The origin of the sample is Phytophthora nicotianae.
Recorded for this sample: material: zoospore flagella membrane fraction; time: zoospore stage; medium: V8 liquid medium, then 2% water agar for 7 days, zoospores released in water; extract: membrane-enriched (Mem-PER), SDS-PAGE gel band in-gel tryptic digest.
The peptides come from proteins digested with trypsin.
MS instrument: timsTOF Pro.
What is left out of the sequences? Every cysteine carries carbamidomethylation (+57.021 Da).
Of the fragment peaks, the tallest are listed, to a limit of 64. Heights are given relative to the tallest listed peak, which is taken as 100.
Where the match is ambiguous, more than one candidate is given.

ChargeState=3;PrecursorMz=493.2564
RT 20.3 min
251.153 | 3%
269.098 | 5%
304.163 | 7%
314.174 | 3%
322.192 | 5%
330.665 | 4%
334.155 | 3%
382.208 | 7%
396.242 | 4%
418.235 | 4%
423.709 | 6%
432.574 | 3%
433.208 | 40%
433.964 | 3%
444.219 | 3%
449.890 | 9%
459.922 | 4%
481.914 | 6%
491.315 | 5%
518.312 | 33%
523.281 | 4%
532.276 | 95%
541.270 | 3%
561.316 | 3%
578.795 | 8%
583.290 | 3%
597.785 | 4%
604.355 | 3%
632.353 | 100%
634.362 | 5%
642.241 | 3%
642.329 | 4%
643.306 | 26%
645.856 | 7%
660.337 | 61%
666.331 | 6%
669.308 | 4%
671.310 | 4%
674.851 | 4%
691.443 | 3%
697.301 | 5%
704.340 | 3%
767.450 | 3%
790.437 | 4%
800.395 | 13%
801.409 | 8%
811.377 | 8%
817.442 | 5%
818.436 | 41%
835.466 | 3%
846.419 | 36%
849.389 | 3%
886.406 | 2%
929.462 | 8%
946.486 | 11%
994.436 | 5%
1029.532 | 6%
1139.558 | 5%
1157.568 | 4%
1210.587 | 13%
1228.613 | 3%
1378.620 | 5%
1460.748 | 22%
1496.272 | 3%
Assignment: IHAPVNWQVEER, probability 99%
Monoisotopic mass: 1476.7474 Da
Error: +0.0 ppm
Intensity explained: 73%
Measured neutral mass: 1476.747 Da
Order not shown by the fragments: I1-H2, P4-V5, E11-R12
Interpreted peaks:
251.153 | 3% = b(2)
269.098 | 5% = ?
304.163 | 7% = y(2)
314.174 | 3% = ?
322.192 | 5% = b(3)
330.665 | 4% = y(5)²⁺
334.155 | 3% = ?
382.208 | 7% = int(APVN)
396.242 | 4% = ?
418.235 | 4% = ?
423.709 | 6% = y(6)²⁺
432.574 | 3% = ?
433.208 | 40% = y(3)
433.964 | 3% = ?
444.219 | 3% = ?
449.890 | 9% = ?
459.922 | 4% = ?
481.914 | 6% = ?
491.315 | 5% = ?
518.312 | 33% = b(5)
523.281 | 4% = b(9)²⁺
532.276 | 95% = y(4)
541.270 | 3% = ?
561.316 | 3% = ?
578.795 | 8% = y(9)²⁺
583.290 | 3% = ?
597.785 | 4% = ?
604.355 | 3% = ?
632.353 | 100% = b(6)
634.362 | 5% = ?
642.241 | 3% = ?
642.329 | 4% = y(5)-H2O
643.306 | 26% = y(5)-NH3
645.856 | 7% = ?
660.337 | 61% = y(5)
666.331 | 6% = ?
669.308 | 4% = ?
671.310 | 4% = ?
674.851 | 4% = ?
691.443 | 3% = ?
697.301 | 5% = ?
704.340 | 3% = ?
767.450 | 3% = ?
790.437 | 4% = a(7)
800.395 | 13% = ?
801.409 | 8% = b(7)-NH3
811.377 | 8% = ?
817.442 | 5% = ?
818.436 | 41% = b(7)
835.466 | 3% = ?
846.419 | 36% = y(6)
849.389 | 3% = ?
886.406 | 2% = ?
929.462 | 8% = b(8)-NH3
946.486 | 11% = b(8)
994.436 | 5% = ?
1029.532 | 6% = ?
1139.558 | 5% = y(9)-NH3
1157.568 | 4% = b(10)-NH3
1210.587 | 13% = y(10)-NH3
1228.613 | 3% = ?
1378.620 | 5% = ?
1460.748 | 22% = ?
1496.272 | 3% = ?